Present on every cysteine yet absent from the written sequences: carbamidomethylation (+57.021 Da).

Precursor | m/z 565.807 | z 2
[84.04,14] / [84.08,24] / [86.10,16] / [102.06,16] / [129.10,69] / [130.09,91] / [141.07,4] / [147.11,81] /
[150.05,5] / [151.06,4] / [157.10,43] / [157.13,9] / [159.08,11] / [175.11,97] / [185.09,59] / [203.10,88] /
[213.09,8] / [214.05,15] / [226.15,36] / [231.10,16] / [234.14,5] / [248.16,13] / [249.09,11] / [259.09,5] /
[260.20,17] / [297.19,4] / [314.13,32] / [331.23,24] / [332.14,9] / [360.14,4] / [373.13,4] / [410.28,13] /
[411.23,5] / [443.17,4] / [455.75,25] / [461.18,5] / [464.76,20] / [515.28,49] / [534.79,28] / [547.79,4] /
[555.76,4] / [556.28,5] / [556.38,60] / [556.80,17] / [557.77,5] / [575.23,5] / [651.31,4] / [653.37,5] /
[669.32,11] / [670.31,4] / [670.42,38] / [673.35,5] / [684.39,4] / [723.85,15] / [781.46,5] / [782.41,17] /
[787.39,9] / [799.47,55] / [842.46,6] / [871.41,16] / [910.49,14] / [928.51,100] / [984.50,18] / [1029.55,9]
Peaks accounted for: 928.51 y8, 175.11 a2, 130.09 y1-17, 203.10 b2, 147.11 y1, 129.10 y1-18, 556.38 y5, 185.09 b2-18, 799.47 y7, 515.28 y9^2, 670.42 y6, 226.15 internal PK, 314.13 b3-18, 455.75 y8-18^2, 331.23 y3, 84.08 immonium K-17, 464.76 y8^2, 984.50 b9, 260.20 y2, 556.80 p-18^2, 86.10 immonium L/I, 871.41 b8, 231.10 internal TE, 102.06 immonium E, 910.49 y8-18, 84.04 immonium E-18, 410.28 internal PKAI, 332.14 b3, 1029.55 y9, 213.09 internal TE-18, 575.23 b5, 259.09 internal EE, 461.18 b4, 781.46 y7-18, 411.23 internal NPKA, 443.17 b4-18, 373.13 internal EEN, 297.19 internal PKA, 360.14 internal TEE
What it could be: {"TTEENPKAIK": "99%"}
Modifications: none
Monoisotopic mass: 1129.5979 Da
Share of listed intensity explained: 83%
Bonds covered: 8 of 9
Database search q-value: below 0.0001
Observed mass: 1129.599 Da
Residues the ladder does not order: P6-K7

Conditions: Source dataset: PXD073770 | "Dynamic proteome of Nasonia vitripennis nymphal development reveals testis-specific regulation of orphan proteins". In terms of species, the sample is from Nasonia vitripennis. Digestion of the proteins employed trypsin. Mass spectrometer: Q Exactive HF.